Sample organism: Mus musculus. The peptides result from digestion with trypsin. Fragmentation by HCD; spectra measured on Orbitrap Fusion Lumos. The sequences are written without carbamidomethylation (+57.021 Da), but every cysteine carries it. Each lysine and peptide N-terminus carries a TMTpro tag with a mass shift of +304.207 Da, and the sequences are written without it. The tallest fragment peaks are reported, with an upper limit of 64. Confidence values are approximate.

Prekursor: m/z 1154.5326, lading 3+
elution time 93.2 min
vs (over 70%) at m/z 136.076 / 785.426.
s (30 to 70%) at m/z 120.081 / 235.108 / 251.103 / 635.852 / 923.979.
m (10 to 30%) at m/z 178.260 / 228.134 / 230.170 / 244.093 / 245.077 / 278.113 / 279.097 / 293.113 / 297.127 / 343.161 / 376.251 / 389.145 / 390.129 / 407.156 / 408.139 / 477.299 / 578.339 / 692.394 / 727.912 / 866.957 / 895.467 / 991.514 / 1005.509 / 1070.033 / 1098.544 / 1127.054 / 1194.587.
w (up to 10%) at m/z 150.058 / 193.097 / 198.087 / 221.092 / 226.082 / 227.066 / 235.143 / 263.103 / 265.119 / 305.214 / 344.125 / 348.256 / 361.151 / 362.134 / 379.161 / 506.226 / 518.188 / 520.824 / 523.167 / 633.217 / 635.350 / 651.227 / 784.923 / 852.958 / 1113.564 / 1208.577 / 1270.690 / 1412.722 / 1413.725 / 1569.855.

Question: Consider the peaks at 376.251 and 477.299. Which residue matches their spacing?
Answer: gap=101.048; residue=threonine (T); residue mass=101.048

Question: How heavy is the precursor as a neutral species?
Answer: Neutral mass = 3 × (m/z − 1.00728) = 3460.576 Da.

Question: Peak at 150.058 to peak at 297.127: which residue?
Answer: The residue mass of phenylalanine (F) is 147.068, which matches the gap of 147.069.

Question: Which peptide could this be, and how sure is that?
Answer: ATMKDDLADYGGYEGGYVQDYEDFM
Match confidence: almost certain, 99%
Runners-up: none close

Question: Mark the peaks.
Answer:
120.08 → imm(F)
136.08 → imm(Y)
150.06 → y1
193.10 → int. YG-CO
221.09 → int. YG
227.07 → int. ED-H2O
228.13 → int. VQ
235.11 → int. DF-CO
244.09 → int. QD
245.08 → int. ED
251.10 → int. DY-CO
263.10 → int. DF
265.12 → int. YE-CO
278.11 → int. YGG
279.10 → int. DY
293.11 → int. YE
297.13 → y2
305.21 → whole tag
343.16 → int. VQD
348.26 → a1
376.25 → b1
390.13 → int. DYE-H2O
407.16 → int. QDY
408.14 → int. DYE
477.30 → b2
506.23 → int. YVQD
520.82 → b4(2+)
523.17 → int. DYED
578.34 → b5(2+)
635.85 → b6(2+)
692.39 → b7(2+)
727.91 → b8(2+)
785.43 → b9(2+)
866.96 → b10(2+)
895.47 → b11(2+)
923.98 → b12(2+)
1005.51 → b13(2+)
1070.03 → b14(2+)
1098.54 → b15(2+)
1127.05 → b16(2+)
1208.58 → b17(2+)
1270.69 → b6
1569.86 → b9

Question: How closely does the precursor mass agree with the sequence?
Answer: Theory gives m/z 1154.5277; the error is then +4.3 ppm.